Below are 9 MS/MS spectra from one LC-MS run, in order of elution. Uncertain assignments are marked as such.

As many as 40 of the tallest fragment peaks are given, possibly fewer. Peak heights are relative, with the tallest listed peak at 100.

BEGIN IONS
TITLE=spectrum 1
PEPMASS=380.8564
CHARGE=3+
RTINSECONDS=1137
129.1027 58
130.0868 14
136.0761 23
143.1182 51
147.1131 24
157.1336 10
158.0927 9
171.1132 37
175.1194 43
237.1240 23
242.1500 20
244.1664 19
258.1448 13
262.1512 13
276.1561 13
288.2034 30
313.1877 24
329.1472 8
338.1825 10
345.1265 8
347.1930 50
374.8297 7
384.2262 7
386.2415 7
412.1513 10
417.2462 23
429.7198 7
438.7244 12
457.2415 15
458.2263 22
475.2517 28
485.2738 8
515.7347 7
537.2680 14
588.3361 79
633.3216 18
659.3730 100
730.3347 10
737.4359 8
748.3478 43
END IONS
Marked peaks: 175.12: y(1), 288.20: y(2), 417.25: y(3), 633.32: y(5), 748.35: y(6), 438.72: y(7)^2, 158.09: y(1)-NH3, 730.33: y(6)-H2O, 429.72: y(7)-H2O^2, 237.12: a(2), 136.08: imm Y
Matches: {"TYKN[Deamidated]SEELR": 0.99}
Mods: deamidation on N4
Formula: C48H77N13O19
Precursor error: +1.3 ppm
Cleavages seen: 6 of 8
Source protein: Proteasome inhibitor PI31 subunit (PSMF1, Q92530)

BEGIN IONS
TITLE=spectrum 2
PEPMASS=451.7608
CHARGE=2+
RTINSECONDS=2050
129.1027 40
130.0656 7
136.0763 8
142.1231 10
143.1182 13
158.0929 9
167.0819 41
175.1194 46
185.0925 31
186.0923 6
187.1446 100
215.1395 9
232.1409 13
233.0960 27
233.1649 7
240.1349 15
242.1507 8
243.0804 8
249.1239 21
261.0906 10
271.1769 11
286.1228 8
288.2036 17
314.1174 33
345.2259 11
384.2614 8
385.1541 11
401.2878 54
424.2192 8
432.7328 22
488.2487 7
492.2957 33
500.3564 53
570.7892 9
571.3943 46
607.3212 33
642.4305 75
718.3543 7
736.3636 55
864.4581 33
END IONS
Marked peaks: 175.12: y(1), 288.20: y(2), 401.29: y(3), 500.36: y(4), 571.39: y(5), 642.43: y(6), 261.09: b(2), 158.09: y(1)-NH3, 271.18: y(2)-NH3, 384.26: y(3)-NH3, 243.08: b(2)-H2O, 314.12: b(3)-H2O, 385.15: b(4)-H2O, 233.10: a(2), 242.15: int. AAV
Matches: {"Q[Deamidated]MAAVLLR": 0.99}
Mods: deamidation on Q1
Formula: C39H71N11O11S
Precursor error: +1.7 ppm
Cleavages seen: 6 of 7
Source protein: Importin-5 (IPO5, O00410)

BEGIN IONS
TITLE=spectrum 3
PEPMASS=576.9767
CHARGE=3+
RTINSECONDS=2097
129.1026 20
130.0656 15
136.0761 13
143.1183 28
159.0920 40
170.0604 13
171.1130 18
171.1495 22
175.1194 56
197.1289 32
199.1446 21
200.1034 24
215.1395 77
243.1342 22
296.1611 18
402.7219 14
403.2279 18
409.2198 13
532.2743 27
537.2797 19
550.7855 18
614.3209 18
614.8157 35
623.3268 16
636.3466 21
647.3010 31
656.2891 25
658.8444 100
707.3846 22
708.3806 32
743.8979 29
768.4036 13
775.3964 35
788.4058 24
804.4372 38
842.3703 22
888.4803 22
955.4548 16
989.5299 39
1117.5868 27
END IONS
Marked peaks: 175.12: y(1), 403.23: y(3), 532.27: y(4), 647.30: y(5), 775.40: y(6), 888.48: y(7), 989.53: y(8), 1117.59: y(9), 623.33: y(10)^2, 658.84: y(11)^2, 708.38: y(12)^2, 743.90: y(13)^2, 243.13: b(2), 550.79: y(9)-NH3^2, 614.32: y(10)-H2O^2, 614.82: y(10)-NH3^2, 296.16: b(3)-H2O, 215.14: a(2), 143.12: int. AV-CO, 171.11: int. AV, 200.10: int. AQ
Matches: {"Q[Deamidated]LAVAQQTLKN[Deamidated]ELDR": 0.98}
Mods: deamidation on Q1 and deamidation on N11
Formula: C73H125N21O27
Precursor error: +1.7 ppm
Cleavages seen: 12 of 14
Source protein: Filensin (BFSP1, Q12934)

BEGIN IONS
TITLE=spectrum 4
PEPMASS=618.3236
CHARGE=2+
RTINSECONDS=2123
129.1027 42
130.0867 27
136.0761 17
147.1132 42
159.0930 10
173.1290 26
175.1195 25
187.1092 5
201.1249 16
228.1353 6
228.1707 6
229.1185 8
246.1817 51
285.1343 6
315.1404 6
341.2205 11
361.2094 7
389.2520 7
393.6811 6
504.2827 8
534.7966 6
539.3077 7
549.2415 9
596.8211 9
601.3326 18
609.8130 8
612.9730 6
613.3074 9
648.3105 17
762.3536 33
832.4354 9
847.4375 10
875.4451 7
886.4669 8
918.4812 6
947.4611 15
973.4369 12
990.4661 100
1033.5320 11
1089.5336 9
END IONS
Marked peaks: 147.11: y(1), 246.18: y(2), 361.21: y(3), 539.31: y(9)^2, 315.14: b(2), 549.24: b(4), 648.31: b(5), 762.35: b(6), 875.45: b(7), 990.47: b(8), 1089.53: b(9), 129.10: y(1)-H2O, 130.09: y(1)-NH3, 228.17: y(2)-H2O, 973.44: b(8)-NH3, 609.81: parent-NH3^2, 187.11: int. SV, 201.12: int. LD-CO, 228.14: int. NL, 229.12: int. LD
Matches: {"[Carbamyl]-DRFSVNLDVK": 0.80}

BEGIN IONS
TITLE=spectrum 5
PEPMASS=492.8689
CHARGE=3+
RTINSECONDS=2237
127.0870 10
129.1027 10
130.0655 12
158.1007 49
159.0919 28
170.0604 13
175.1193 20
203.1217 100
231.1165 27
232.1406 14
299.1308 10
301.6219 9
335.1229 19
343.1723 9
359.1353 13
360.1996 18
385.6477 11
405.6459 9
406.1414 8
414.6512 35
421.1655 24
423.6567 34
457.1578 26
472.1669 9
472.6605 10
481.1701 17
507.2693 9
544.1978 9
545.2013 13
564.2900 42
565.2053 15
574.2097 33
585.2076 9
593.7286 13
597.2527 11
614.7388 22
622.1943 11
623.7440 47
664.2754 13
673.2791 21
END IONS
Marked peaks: none made
Matches: no reliable match

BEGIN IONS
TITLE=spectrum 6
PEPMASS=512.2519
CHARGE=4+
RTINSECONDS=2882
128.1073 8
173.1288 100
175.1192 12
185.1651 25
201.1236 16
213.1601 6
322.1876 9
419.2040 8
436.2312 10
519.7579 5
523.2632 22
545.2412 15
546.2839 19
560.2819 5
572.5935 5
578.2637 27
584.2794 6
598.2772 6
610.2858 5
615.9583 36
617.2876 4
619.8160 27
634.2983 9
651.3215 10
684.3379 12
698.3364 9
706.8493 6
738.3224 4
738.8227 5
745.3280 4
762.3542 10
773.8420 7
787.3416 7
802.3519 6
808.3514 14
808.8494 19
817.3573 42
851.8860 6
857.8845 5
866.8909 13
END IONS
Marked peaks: 175.12: y(1), 322.19: y(2), 436.23: y(3), 523.26: y(4), 651.32: y(5), 738.32: y(12)^2, 773.84: y(13)^2, 817.36: y(14)^2, 866.89: y(15)^2, 201.12: b(2), 419.20: y(3)-NH3, 634.30: y(5)-NH3, 808.35: y(14)-H2O^2, 808.85: y(14)-NH3^2, 857.88: y(15)-H2O^2, 173.13: a(2), 185.17: int. IV-CO, 213.16: int. IV, 738.82: y(12)^2 iso1
Matches: {"SIIVSAGPWVAFEQSNFR with a potassium ion in place of a proton (+37.956 Da); the site is not settled": 0.90}
Source protein: Beta-crystallin B1 (CRYBB1, P53674)

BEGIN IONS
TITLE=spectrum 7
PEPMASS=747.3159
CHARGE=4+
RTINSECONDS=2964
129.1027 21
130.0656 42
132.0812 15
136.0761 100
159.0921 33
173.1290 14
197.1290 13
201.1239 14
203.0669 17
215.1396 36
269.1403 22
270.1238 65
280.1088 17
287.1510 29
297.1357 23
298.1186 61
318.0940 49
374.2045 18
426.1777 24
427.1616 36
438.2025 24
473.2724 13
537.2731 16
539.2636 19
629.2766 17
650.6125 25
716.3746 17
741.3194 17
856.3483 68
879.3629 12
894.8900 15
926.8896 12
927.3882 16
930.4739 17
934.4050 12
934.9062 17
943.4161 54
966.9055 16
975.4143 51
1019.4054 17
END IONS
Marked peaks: 438.20: y(4), 537.27: y(5), 269.14: y(5)^2, 926.89: y(16)^2, 975.41: y(17)^2, 129.10: y(1)-H2O, 374.20: y(4)-CH4SO, 473.27: y(5)-CH4SO, 894.89: y(16)-CH4SO^2, 943.42: y(17)-CH4SO^2, 966.91: y(17)-NH3^2, 297.14: b(2)-H2O, 298.12: b(2)-NH3, 426.18: b(3)-H2O, 427.16: b(3)-NH3, 539.26: b(4)-H2O, 741.32: b(6)-H2O, 856.35: b(7)-H2O, 1019.41: b(8)-H2O, 287.15: a(2), 173.13: int. IS-CO, 201.12: int. IS, 203.07: int. SD, 318.09: int. SDD, 136.08: imm Y, 159.09: imm W, 927.39: y(16)^2 iso1
Matches: {"QWEISDDYPSLQAMGWFNNEVGSM[Oxidation]K, carrying a calcium ion in place of two protons (+37.947 Da) at an undetermined site": 0.40}

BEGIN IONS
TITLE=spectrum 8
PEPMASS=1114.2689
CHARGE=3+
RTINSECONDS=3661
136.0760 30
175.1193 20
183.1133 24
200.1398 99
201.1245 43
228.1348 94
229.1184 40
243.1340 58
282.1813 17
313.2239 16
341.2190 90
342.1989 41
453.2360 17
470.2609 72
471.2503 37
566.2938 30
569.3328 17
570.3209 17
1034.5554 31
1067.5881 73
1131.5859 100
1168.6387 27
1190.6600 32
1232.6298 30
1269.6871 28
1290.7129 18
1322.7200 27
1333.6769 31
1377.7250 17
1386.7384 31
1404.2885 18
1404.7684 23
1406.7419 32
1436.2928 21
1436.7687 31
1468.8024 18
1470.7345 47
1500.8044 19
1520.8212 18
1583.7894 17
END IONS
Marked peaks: 175.12: y(1), 1131.59: y(11), 566.29: y(11)^2, 1232.63: y(12), 1333.68: y(13), 1470.73: y(14), 1190.66: y(22)^2, 1322.72: y(24)^2, 1386.74: y(25)^2, 1436.29: y(26)^2, 1500.80: y(27)^2, 228.13: b(2), 341.22: b(3), 470.26: b(4), 569.33: b(5), 1067.59: y(11)-CH4SO, 1168.64: y(12)-CH4SO, 1269.69: y(13)-CH4SO, 1406.74: y(14)-CH4SO, 1290.71: y(24)-CH4SO^2, 1377.73: y(25)-H2O^2, 1468.80: y(27)-CH4SO^2, 453.24: b(4)-NH3, 200.14: a(2), 313.22: a(3), 183.11: int. IS-H2O, 201.12: int. IS, 229.12: int. EV, 243.13: int. LE, 136.08: imm Y
Matches: {"NLLEVQTYISILQ[Deamidated]QIIHTTPPASIVTSGM[Oxidation]R": 0.40, "NLLEVQTYISILQQ[Deamidated]IIHTTPPASIVTSGM[Oxidation]R": 0.40}
The doubt is over which residue is modified.
Source protein: Filensin (BFSP1, Q12934)

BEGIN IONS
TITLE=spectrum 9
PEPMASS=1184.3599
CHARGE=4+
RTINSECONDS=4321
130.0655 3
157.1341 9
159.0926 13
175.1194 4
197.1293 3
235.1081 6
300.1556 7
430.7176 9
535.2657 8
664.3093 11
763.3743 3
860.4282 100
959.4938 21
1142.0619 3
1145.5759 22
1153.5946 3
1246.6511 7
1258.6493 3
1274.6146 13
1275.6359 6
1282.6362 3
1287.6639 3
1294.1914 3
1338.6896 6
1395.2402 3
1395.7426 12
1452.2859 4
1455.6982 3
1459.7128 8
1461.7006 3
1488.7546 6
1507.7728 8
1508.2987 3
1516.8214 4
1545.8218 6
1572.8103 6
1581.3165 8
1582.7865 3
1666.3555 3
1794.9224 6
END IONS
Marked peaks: 175.12: y(1), 535.27: y(4), 664.31: y(5), 763.37: y(6), 860.43: y(7), 430.72: y(7)^2, 959.49: y(8), 1145.58: y(9), 1274.61: y(10), 1459.71: y(12), 300.16: b(3), 1153.59: b(20)^2, 1338.69: b(23)^2, 1395.24: b(24)^2, 1258.65: b(32)^3, 1507.77: b(26)-NH3^2, 157.13: a(2), 197.13: int. VP, 159.09: imm W, 1395.74: b(24)^2 iso1
Matches: {"ALN[Deamidated]FEFDLVFTSVLNRSIHTAWLILEELGQEWVPVESSWR selected as M+2": 0.85}
Mods: deamidation on N3
Formula: C221H327N53O63
Cleavages seen: 13 of 39
Source protein: Bisphosphoglycerate mutase (BPGM, P07738)

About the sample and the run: Derived from Homo sapiens. Lens regions homogenized and split into water-soluble, urea-soluble and urea-insoluble fractions; reduced, alkylated, trypsin-digested, STAGE-tip cleaned; nanoLC C18 90-min gradient, Q Exactive Plus, data-dependent HCD MS/MS. Sample conditions: material: lens fiber cells; extract: urea-soluble fraction. Digestion of the proteins employed trypsin. The peptide ions were fragmented by HCD.